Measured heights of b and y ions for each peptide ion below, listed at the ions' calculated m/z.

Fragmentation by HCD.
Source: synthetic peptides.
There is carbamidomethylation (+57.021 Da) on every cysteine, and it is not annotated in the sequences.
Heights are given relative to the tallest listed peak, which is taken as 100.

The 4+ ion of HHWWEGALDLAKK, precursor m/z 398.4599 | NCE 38
* 275.13:100% <b2>
* 346.24:36% <y3>
* 275.21:29% <y2>
* 461.20:28% <b3>
* 147.11:27% <y1>
* 574.36:27% <y5>
* 324.15:22% <b4 2+>
* 417.18:21% <b6 2+>
* 459.33:20% <y4>
* 833.35:9% <b6>
* 647.28:8% <b4>
* 687.44:8% <y6>
* 230.17:6% <y4 2+>
* 904.38:6% <b7>
* 388.67:5% <b5 2+>
* 231.11:3% <b3 2+>
* 138.07:2% <b2 2+>
* 344.22:2% <y6 2+>
* 452.70:2% <b7 2+>
* 776.33:2% <b5>
* 815.50:2% <y8>
* 379.74:1% <y7 2+>
* 758.48:1% <y7>

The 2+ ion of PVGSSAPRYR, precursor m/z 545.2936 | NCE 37
* 893.46:100% <y8>
* 197.13:59% <b2>
* 496.77:58% <y9 2+>
* 175.12:38% <y1>
* 447.23:38% <y8 2+>
* 992.53:38% <y9>
* 591.34:26% <y4>
* 254.15:24% <b3>
* 836.44:24% <y7>
* 749.41:16% <y6>
* 338.18:14% <y2>
* 341.18:9% <b4>
* 662.37:9% <y5>
* 752.40:9% <b8>
* 915.47:8% <b9>
* 375.21:7% <y6 2+>
* 418.72:7% <y7 2+>
* 331.69:5% <y5 2+>
* 499.25:4% <b6>
* 428.21:3% <b5>

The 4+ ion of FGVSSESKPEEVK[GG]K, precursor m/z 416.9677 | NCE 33
* 843.46:100% <y6>
* 205.10:42% <b2>
* 389.25:37% <y2>
* 681.35:31% <y11 2+>
* 147.11:24% <y1>
* 422.23:21% <y6 2+>
* 617.36:11% <y4>
* 304.17:10% <b3>
* 486.28:10% <y7 2+>
* 529.80:10% <y8 2+>
* 637.83:10% <y10 2+>
* 488.32:9% <y3>
* 746.40:8% <y5>
* 730.88:7% <y12 2+>
* 594.32:6% <y9 2+>
* 391.20:5% <b4>
* 971.55:5% <y7>
* 1058.58:5% <y8>

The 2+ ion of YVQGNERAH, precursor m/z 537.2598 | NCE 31
* 811.38:100% <y7>
* 683.32:74% <y6>
* 406.19:52% <y7 2+>
* 263.14:33% <b2>
* 455.73:29% <y8 2+>
* 156.08:23% <y1>
* 626.30:10% <y5>
* 391.20:9% <b3>
* 918.44:9% <b8>
* 383.21:6% <y3>
* 910.45:6% <y8>
* 512.26:4% <y4>
* 847.41:3% <b7>
* 227.11:2% <y2>
* 342.16:2% <y6 2+>

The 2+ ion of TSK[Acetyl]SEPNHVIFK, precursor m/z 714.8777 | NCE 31
* 854.49:100% <y7>
* 1070.56:86% <y9>
* 294.18:49% <y2>
* 620.84:48% <y10 2+>
* 147.11:34% <y1>
* 1135.57:32% <b10>
* 664.35:29% <y11 2+>
* 983.53:24% <y8>
* 923.42:20% <b8>
* 1022.49:20% <b9>
* 407.27:18% <y3>
* 359.19:17% <b3>
* 1282.64:11% <b11>
* 506.33:10% <y4>
* 1240.67:8% <y10>
* 511.75:7% <b9 2+>
* 643.39:7% <y5>
* 757.44:6% <y6>
* 189.09:5% <b2>

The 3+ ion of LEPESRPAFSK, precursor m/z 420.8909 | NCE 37
* 234.14:100% <y2>
* 147.11:94% <y1>
* 921.48:94% <y8>
* 792.44:93% <y7>
* 243.13:62% <b2>
* 509.77:48% <y9 2+>
* 396.72:38% <y7 2+>
* 549.30:35% <y5>
* 461.24:29% <y8 2+>
* 381.21:26% <y3>
* 452.25:18% <y4>
* 340.19:8% <b3>

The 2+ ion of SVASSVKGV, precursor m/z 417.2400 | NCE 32
* 303.20:100% <y3>
* 187.11:92% <b2>
* 647.37:66% <y7>
* 576.34:27% <y6>
* 345.18:18% <b4>
* 489.30:17% <y5>
* 402.27:14% <y4>
* 258.14:11% <b3>
* 175.11:5% <y2>
* 118.09:4% <y1>

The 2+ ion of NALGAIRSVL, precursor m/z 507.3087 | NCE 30
* 715.45:100% <y7>
* 828.53:45% <y8>
* 186.09:35% <b2>
* 299.17:28% <b3>
* 587.39:11% <y5>
* 658.42:10% <y6>
* 474.30:6% <y4>
* 132.10:4% <y1>
* 414.77:3% <y8 2+>
* 356.19:2% <b4>
* 427.23:2% <b5>
* 783.45:2% <b8>
* 882.52:2% <b9>
* 899.57:2% <y9>